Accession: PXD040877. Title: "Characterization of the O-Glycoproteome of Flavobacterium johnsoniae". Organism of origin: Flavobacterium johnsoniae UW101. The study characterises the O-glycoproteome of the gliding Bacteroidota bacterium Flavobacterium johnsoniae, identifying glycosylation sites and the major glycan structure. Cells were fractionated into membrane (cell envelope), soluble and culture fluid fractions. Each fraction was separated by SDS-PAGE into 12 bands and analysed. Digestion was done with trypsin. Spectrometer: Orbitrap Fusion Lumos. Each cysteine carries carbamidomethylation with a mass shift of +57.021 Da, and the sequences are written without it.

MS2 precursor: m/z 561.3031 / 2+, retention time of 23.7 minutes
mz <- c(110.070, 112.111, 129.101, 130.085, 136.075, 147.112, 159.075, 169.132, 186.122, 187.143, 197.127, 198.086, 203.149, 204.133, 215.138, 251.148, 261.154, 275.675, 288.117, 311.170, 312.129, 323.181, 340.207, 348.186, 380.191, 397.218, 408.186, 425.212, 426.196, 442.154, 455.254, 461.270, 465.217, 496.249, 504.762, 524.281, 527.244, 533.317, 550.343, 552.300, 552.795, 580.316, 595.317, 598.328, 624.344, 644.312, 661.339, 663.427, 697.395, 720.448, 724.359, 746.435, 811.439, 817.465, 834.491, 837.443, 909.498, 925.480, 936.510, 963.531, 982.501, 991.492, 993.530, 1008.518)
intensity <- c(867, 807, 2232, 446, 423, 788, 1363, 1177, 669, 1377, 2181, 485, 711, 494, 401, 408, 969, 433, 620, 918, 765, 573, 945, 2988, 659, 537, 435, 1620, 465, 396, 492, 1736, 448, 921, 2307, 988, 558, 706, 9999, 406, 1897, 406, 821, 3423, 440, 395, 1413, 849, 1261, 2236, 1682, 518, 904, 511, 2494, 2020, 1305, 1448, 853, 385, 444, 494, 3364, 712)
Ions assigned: y1 (147.112) | y2 (204.133) | y3 (261.154) | y4 (348.186) | y5 (461.270) | y6 (598.328) | y7 (697.395) | y8 (811.439) | y9 (925.480) | y10 (982.501) | b2 (197.127) | b3 (311.170) | b4 (425.212) | b5 (524.281) | b6 (661.339) | y1-18 (129.101) | y1-17 (130.085) | y2-18 (186.122) | y6-18 (580.316) | y8-18^2+ (397.218) | b4-17 (408.186) | b6-17 (644.312) | a1 (112.111) | a2 (169.132) | prec-18^2+ (552.300) | prec-17^2+ (552.795) | int(NNVH) (465.217) | Imm-H (110.070)
Shortlist:
  (+26)-IGNNVHISGGK (tentative)
Neutral mass: 1120.592 Da